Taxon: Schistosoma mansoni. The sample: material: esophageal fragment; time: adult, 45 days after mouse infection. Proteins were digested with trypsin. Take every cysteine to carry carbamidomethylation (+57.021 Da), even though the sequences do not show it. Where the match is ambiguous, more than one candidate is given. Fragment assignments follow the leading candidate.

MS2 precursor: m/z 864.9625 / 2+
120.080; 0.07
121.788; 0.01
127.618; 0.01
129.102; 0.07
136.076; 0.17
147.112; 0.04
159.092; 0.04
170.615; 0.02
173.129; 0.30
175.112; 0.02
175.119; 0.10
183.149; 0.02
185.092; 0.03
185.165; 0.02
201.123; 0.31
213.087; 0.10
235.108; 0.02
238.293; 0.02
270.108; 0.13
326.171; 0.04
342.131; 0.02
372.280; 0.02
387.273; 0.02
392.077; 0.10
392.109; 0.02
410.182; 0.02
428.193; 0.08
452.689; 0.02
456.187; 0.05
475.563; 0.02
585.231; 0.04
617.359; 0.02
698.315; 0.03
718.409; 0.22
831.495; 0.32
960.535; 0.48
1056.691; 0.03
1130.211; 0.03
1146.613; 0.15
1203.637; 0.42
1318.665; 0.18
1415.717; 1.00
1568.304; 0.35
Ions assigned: {"imm W": 159.092, "a2": 173.129, "y1": 175.119, "int PD-CO": 185.092, "b2": 201.123, "int PD": 213.087, "int PDG": 270.108, "int LPD": 326.171, "y3": 387.273, "int PDGW": 456.187, "int PDGWE": 585.231, "y5": 617.359, "int PDGWEL": 698.315, "y6": 718.409, "y7": 831.495, "y8": 960.535, "y9": 1146.613, "y10": 1203.637, "y11": 1318.665, "y12": 1415.717}
Peptide call: SILPDGWELTTEVIR [99%]
Molecular formula: C78H125N19O25
Share of listed intensity explained: 77%
Bonds covered: 11 of 14
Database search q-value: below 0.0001
Stretches of unproven order: S1-I2, T11-E12, V13-I14